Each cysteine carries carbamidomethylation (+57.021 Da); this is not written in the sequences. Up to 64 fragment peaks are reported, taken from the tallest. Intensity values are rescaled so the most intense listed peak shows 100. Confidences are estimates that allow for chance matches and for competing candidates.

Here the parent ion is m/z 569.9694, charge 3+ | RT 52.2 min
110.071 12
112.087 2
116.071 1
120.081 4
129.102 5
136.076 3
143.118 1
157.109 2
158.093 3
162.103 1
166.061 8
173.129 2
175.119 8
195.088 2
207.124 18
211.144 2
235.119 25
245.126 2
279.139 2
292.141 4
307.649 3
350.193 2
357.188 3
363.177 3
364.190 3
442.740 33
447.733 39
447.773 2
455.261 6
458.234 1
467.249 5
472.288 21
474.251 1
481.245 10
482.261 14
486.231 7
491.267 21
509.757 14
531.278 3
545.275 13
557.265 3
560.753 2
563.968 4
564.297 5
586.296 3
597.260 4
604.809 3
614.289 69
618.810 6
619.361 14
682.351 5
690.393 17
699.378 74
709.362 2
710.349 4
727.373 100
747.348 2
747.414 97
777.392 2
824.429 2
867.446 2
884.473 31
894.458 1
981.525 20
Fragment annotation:
mz,ion
175.119,y(1)+
472.288,y(4)+
619.361,y(5)+
690.393,y(6)+
747.414,y(7)+
884.473,y(8)+
442.740,y(8)++
981.525,y(9)+
491.267,y(9)++
357.188,b(3)+
486.231,b(4)+
557.265,b(5)+
279.139,b(5)++
614.289,b(6)+
307.649,b(6)++
727.373,b(7)+
364.190,b(7)++
824.429,b(8)+
481.245,b(9)++
509.757,b(10)++
545.275,b(11)++
618.810,b(12)++
157.109,y(1)-H2O+
158.093,y(1)-NH3+
245.126,y(2)-NH3+
455.261,y(4)-NH3+
867.446,y(8)-NH3+
482.261,y(9)-H2O++
597.260,b(6)-NH3+
709.362,b(7)-H2O+
710.349,b(7)-NH3+
458.234,a(4)+
586.296,a(6)+
699.378,a(7)+
563.968,prec-H2O+++
564.297,prec-NH3+++
195.088,int(HG)
207.124,int(PH-CO)
211.144,int(IP)
235.119,int(PH)
292.141,int(PHG)
363.177,int(PHGA)
110.071,imm. H
112.087,imm. R-NH3
120.081,imm. F
Possible identities:
* RAEEAGIPHGAFPLSR	high
Theoretical neutral mass: 1706.8853 Da; Matched intensity: 89%; Backbone bonds with an ion: 11 of 15; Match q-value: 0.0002; Precursor neutral mass: 1706.886 Da; Residues whose order the peaks leave open: R1-E3, P13-S15

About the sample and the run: Protease for the digest: trypsin. Precursors were fragmented using HCD; instrument: Orbitrap Exploris 480.